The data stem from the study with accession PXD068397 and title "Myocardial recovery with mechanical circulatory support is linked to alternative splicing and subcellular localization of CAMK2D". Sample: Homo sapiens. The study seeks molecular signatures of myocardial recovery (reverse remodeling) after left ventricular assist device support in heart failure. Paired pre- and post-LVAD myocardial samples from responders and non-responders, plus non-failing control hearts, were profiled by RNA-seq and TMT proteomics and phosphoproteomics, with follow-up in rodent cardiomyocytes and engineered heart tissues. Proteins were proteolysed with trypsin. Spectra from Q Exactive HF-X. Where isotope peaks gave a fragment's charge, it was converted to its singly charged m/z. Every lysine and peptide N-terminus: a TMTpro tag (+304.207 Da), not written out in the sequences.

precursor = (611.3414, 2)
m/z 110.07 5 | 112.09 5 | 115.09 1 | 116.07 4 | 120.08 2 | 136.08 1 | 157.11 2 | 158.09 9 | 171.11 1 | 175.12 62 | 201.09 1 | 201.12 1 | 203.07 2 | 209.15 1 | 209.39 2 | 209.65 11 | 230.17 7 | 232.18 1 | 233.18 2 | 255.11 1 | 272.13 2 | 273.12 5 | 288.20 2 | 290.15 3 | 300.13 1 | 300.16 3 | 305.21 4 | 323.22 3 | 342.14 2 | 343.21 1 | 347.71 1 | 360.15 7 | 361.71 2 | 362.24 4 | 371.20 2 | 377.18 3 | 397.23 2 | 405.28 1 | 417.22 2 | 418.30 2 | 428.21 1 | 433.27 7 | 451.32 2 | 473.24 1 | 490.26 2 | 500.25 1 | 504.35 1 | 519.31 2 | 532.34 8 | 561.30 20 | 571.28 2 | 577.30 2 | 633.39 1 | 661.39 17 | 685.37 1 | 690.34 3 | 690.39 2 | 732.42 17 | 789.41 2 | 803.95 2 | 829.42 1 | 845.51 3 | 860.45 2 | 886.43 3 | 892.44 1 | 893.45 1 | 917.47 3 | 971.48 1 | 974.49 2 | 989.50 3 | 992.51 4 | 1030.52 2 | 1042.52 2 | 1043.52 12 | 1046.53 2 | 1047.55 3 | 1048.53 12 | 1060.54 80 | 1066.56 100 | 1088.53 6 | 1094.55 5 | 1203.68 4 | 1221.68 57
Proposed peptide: GAVEAISDR, confident
Calculated monoisotopic mass: 1220.6686 Da | Precursor mass error: -0.3 ppm | Intensity explained: 44% | Protein match: Cathepsin B (CTSB, P07858) | Organism: Homo sapiens | Measured neutral mass: 1220.668 Da | Residues the ladder does not order: none
Matched peaks: 175.12 is y1 | 290.15 is y2 | 377.18 is y3 | 490.26 is y4 | 561.30 is y5 | 690.34 is y6 | 789.41 is y7 | 860.45 is y8 | 362.24 is b1 | 433.27 is b2 | 532.34 is b3 | 661.39 is b4 | 732.42 is b5 | 845.51 is b6 | 157.11 is y1-H2O | 158.09 is y1-NH3 | 272.13 is y2-H2O | 273.12 is y2-NH3 | 360.15 is y3-NH3 | 473.24 is y4-NH3 | 405.28 is a2 | 504.35 is a3 | 633.39 is a4 | 1221.68 is p | 300.16 is internal AVE | 371.20 is internal AVEA | 112.09 is imm(R-NH3) | 305.21 is tag ion